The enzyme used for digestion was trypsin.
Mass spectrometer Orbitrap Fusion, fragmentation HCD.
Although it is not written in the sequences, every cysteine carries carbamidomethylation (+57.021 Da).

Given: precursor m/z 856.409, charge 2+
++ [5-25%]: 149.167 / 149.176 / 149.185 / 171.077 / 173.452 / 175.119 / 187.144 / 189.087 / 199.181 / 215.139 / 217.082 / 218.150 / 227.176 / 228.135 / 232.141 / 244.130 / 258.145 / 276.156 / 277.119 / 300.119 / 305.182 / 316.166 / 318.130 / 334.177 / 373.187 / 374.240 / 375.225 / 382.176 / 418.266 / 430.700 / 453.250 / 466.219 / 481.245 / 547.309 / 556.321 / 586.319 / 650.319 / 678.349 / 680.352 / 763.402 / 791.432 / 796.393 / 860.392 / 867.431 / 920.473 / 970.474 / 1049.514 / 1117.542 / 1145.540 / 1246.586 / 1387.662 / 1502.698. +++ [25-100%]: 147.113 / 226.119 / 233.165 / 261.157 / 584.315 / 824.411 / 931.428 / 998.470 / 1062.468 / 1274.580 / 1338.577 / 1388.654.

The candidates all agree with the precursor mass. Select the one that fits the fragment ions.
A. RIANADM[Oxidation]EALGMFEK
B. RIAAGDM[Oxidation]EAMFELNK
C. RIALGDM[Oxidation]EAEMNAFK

Choice B, RIAAGDM[Oxidation]EAMFELNK. Matched fragment ions of the b and y series: 2 for A, 10 for B and 1 for C.

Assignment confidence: 0.99
Interpreted peaks: y1 (147.113), y2 (261.157), y3 (374.240), b6 (584.315), b8 (860.392), b8(2+) (430.700), b9 (931.428), b9(2+) (466.219), b10 (1062.468), b12 (1338.577), y2-17 (244.130), b8-64 (796.393), b9-64 (867.431), b10-64 (998.470), b11-64 (1145.540), b12-64 (1274.580), b13-64 (1387.662), a6 (556.321), precursor-64(2+) (824.411)